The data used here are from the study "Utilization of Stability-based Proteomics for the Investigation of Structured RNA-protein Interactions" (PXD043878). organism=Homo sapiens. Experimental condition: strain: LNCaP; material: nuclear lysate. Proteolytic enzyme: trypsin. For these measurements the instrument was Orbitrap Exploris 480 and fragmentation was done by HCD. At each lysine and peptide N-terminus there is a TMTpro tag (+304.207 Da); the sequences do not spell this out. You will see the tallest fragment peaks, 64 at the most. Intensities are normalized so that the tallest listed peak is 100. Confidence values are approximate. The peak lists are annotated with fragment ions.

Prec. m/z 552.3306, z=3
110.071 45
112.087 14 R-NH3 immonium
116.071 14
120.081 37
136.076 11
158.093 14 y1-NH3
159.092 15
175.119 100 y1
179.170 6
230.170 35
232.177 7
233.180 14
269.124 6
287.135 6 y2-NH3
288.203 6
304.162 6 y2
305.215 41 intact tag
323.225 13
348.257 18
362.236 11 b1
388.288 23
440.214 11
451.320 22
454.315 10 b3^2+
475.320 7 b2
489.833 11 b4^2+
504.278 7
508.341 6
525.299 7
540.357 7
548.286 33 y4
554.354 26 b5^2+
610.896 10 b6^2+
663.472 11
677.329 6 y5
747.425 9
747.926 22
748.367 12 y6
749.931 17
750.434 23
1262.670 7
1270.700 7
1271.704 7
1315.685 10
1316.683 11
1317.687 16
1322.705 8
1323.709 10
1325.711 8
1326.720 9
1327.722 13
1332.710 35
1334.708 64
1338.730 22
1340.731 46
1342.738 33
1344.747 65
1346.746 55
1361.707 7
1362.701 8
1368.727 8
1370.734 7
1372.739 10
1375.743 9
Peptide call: GLKAELMER (confidence 99%)
Calculated mass: 1653.9733 Da
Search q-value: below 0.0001
Taxon: Homo sapiens
Residues the ladder does not order: none